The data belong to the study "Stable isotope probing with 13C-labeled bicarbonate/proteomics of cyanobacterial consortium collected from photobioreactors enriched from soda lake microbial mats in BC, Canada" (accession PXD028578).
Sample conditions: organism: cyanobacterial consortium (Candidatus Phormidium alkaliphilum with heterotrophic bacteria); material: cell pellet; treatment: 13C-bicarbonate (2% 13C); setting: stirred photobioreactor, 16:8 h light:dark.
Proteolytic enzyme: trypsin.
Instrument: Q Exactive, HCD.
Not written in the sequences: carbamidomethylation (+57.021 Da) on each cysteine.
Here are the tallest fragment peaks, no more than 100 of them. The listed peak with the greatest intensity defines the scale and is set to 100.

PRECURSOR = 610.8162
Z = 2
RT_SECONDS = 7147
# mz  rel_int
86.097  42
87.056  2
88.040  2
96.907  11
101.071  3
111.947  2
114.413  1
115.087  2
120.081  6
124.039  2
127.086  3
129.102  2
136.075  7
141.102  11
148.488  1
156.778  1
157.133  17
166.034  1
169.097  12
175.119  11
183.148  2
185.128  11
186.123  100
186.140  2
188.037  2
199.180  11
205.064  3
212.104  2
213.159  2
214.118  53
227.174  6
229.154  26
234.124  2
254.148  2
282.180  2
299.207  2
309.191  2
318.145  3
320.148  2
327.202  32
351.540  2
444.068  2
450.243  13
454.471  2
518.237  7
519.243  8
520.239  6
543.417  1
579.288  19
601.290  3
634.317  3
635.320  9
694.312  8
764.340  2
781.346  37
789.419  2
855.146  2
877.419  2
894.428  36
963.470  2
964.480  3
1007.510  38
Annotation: 175.119 y1 +R; 450.243 y4 +GFA; 579.288 y5 +E; 694.312 y6 +D; 781.346 y7 +S; 894.428 y8 +L; 1007.510 y9 +L; 214.118 b2 +NV; 327.202 b3 +L; 309.191 b3-H2O; 87.056 a1; 186.123 a2; 299.207 a3; 199.180 int(LL-CO); 213.159 int(VL); 227.174 int(LL); 86.097 immonium L/I; 88.040 immonium D; 120.081 immonium F
Rank 1: NVLLSDEGFAR
Reliability: 0.99
Other possibilities: none found
Mods: none
Theoretical neutral mass: 1219.6197 Da
Explained intensity: 69%
Bonds covered: 7 of 10
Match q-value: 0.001
Observed mass: 1219.618 Da